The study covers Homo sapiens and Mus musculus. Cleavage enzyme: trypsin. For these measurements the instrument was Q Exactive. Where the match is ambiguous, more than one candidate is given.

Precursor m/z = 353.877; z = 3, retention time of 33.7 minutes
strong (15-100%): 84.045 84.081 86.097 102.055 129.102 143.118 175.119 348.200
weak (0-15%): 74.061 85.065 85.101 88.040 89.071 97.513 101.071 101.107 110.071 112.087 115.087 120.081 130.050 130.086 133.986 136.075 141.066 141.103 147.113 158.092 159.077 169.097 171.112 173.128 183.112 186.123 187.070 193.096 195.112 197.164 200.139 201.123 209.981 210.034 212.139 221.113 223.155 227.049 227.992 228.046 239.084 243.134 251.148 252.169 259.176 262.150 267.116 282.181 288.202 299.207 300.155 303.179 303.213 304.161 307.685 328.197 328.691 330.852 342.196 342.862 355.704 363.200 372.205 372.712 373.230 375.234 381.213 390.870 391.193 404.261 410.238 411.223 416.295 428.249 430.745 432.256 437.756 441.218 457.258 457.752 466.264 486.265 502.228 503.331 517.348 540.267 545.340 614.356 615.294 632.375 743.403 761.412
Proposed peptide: KGIEESLRK
Estimated confidence: 75%
Next best: KGIEESLKR (confidence 25%)
Measured neutral mass: 1058.609 Da
Interpreted peaks for the first candidate:
  147.113 y1+
  74.061 y1++
  303.213 y2+
  416.295 y3+
  503.331 y4+
  252.169 y4++
  632.375 y5+
  761.412 y6+
  381.213 y6++
  437.756 y7++
  466.264 y8++
  186.123 b2+
  299.207 b3+
  428.249 b4+
  457.258 b8++
  129.102 y1-H2O+
  130.086 y1-NH3+
  200.139 y3-NH3++
  614.356 y5-H2O+
  307.685 y5-H2O++
  743.403 y6-H2O+
  372.205 y6-H2O++
  457.752 y8-NH3++
  169.097 b2-NH3+
  282.181 b3-NH3+
  141.103 b3-H2O++
  410.238 b4-H2O+
  411.223 b4-NH3+
  540.267 b5-NH3+
  101.107 a1+
  348.200 parent-NH3+++
  300.155 int(GIE)
  486.265 int(ESLR)
  84.045 imm(E-H2O)
  84.081 imm(K-NH3)
  86.097 imm(L/I)
  102.055 imm(E)
  112.087 imm(R-NH3)